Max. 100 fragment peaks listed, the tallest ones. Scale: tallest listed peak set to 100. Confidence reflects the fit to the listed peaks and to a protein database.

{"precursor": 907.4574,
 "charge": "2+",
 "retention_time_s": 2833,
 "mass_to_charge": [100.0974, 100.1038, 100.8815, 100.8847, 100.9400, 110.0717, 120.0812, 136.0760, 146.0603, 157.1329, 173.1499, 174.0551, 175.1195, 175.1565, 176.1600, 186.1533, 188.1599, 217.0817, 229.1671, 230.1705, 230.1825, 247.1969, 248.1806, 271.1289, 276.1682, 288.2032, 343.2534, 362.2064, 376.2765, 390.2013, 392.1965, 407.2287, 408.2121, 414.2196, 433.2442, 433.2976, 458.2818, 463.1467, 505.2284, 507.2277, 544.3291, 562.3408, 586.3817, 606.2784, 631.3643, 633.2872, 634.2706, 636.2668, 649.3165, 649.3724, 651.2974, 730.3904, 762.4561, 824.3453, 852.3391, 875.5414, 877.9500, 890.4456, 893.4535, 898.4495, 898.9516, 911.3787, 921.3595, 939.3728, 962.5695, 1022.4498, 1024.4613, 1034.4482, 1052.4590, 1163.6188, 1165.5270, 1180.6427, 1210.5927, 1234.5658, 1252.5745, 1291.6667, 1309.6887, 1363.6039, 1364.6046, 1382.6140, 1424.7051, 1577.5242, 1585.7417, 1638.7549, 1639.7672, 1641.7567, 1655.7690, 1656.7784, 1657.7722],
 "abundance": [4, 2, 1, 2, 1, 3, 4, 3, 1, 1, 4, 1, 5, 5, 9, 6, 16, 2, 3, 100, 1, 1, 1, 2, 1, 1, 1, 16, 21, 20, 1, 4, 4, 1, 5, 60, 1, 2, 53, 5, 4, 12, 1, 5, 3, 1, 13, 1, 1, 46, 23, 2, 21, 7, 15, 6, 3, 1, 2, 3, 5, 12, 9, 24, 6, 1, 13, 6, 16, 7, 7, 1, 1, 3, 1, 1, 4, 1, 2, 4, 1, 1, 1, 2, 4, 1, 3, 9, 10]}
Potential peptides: {"(tmt)-C(cam)DEW(diox)SIISEGK(tmt)": 0.90}
Mods: a TMT 6/10/11-plex tag on the N-terminus, carbamidomethylation on C1, dioxidation on W4 and a TMT 6/10/11-plex tag on K11; Mass error: +1.8 ppm; Share of listed intensity explained: 74%; Backbone bonds with an ion: 10 of 10; Measured neutral mass: 1812.900 Da
Peak assignments:
376.2765 y1
433.2976 y2
562.3408 y3
649.3724 y4
762.4561 y5
875.5414 y6
962.5695 y7
1180.6427 y8
1309.6887 y9
1424.7051 y10
390.2013 b1
505.2284 b2
634.2706 b3
852.3391 b4
939.3728 b5
1052.4590 b6
1252.5745 b8
544.3291 y3-H2O
631.3643 y4-H2O
1163.6188 y8-NH3
1291.6667 y9-H2O
921.3595 b5-H2O
1034.4482 b6-H2O
1234.5658 b8-H2O
1363.6039 b9-H2O
362.2064 a1
606.2784 a3
824.3453 a4
911.3787 a5
1024.4613 a6
898.4495 p-H2O^2
898.9516 p-NH3^2
217.0817 internal SE
463.1467 internal DEW(diox)
230.1705 tag ion
1364.6046 b9-H2O M+1

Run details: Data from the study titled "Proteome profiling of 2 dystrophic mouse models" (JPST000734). Source organism: Mus musculus. Sample conditions: strain: C57BL/6 background; material: tibialis anterior muscle; health: mixed: healthy and Duchenne muscular dystrophy models; multiplexed genotypes: wild type, mdx, mdx52 (3 mice each); fraction: IEF fraction 24. The digest was prepared with trypsin. Instrument: Q Exactive; fragmentation: HCD.